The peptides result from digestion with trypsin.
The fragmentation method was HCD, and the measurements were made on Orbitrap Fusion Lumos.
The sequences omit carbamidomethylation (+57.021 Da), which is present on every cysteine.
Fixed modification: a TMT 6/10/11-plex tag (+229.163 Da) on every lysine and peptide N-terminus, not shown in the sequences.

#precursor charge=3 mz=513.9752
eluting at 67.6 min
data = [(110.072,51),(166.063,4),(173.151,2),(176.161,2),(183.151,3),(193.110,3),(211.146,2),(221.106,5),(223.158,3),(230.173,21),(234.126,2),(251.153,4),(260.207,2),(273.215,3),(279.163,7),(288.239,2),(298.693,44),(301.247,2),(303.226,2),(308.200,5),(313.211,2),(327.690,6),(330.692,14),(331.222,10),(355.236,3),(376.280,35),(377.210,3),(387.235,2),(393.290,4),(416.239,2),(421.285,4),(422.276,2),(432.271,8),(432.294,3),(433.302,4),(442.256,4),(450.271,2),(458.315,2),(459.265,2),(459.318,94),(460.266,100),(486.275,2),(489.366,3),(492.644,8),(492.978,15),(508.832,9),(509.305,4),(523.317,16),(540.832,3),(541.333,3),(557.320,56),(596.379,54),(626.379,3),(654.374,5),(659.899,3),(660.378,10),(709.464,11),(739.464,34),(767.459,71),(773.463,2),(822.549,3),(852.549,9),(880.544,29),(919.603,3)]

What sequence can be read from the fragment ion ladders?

The precursor ion (m/z 513.9752, charge 3+) has a neutral mass of 1538.904 Da.

In the y series, reading runs from the C-terminus and begins at water plus a proton (19.018):
y1 376.280: +357.262 = K(+229.16)
y2 523.317: +147.037 = M(+15.99)
y3 660.378: +137.061 = H
y4 773.463: +113.085 = L/I
How far from the last y ion to MH+? 766.45 = a stretch of undetermined residues

Take a proton (1.007) as the start and read the b series from the N-terminus:
b1 331.222: +330.215 = T with the terminal +229.16
b2 460.266: +129.044 = E
b3 557.320: +97.054 = P
b4 654.374: +97.054 = P
b5 767.459: +113.085 = L/I
b6 880.544: +113.085 = L/I
The gap from the last b ion to the whole peptide (MH+, less water) is 641.36, which corresponds to a stretch of undetermined residues

With a calculated mass of 1538.890 Da, TEPPLIHM(ox)K is the matched peptide. Note that the steps do not separate L from I.

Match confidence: 0.99
Labelled peaks: 110.072 = immonium H, 183.151 = int(PL-CO), 211.146 = int(PL), 223.158 = int(IH-CO), 230.173 = tag ion, 251.153 = int(IH), 298.693 = y3-CH4SO 2+, 303.226 = a1, 308.200 = int(PPL), 330.692 = y3 2+, 331.222 = b1, 355.236 = y4-CH4SO 2+, 376.280 = y1, 387.235 = y4 2+, 421.285 = int(PPLI), 432.271 = a2, 442.256 = b2-H2O, 459.318 = y2-CH4SO, 460.266 = b2, 492.644 = prec-CH4SO 3+, 508.832 = y7-CH4SO 2+, 509.305 = b7 2+, 523.317 = y2, 540.832 = y7 2+, 541.333 = y7 2+ M+1, 557.320 = b3, 596.379 = y3-CH4SO, 626.379 = a4, 654.374 = b4, 660.378 = y3, 709.464 = y4-CH4SO, 739.464 = a5, 767.459 = b5, 773.463 = y4, 822.549 = y5-CH4SO, 852.549 = a6, 880.544 = b6, 919.603 = y6-CH4SO